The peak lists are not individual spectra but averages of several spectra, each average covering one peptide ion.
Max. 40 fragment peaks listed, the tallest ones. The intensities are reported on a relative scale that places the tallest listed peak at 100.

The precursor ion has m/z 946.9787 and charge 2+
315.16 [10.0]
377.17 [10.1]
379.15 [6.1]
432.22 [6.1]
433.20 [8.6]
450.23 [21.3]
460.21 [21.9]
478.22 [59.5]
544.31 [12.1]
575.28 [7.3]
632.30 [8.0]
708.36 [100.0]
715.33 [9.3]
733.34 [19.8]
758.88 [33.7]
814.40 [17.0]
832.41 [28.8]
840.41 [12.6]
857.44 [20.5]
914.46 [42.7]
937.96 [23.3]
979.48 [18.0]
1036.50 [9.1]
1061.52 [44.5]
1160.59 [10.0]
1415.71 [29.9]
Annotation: {"708.36": "y13++", "478.22": "b5", "1061.52": "y9", "914.46": "y8", "758.88": "y14++", "1415.71": "y13", "832.41": "b9", "937.96": "parent-H2O++", "460.21": "b5-H2O", "450.23": "a5", "857.44": "y7", "733.34": "b8", "979.48": "b10", "814.40": "b9-H2O", "840.41": "y15++", "544.31": "y4", "377.17": "b4", "1160.59": "y10", "715.33": "b8-H2O", "1036.50": "b11", "632.30": "b7", "575.28": "b6"}
Possible peptides: {"GGVYTPGTVFGPTDLQQR": "secure, 99%"}
Modified residues: none | Calculated mass: 1891.9428 Da | Share of listed intensity explained: 95% | Cleavages seen: 10 of 17 | Order not shown by the fragments: G1-V3, P12-D14, L15-R18

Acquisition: The material is from Zea mays. Fragmented by CID.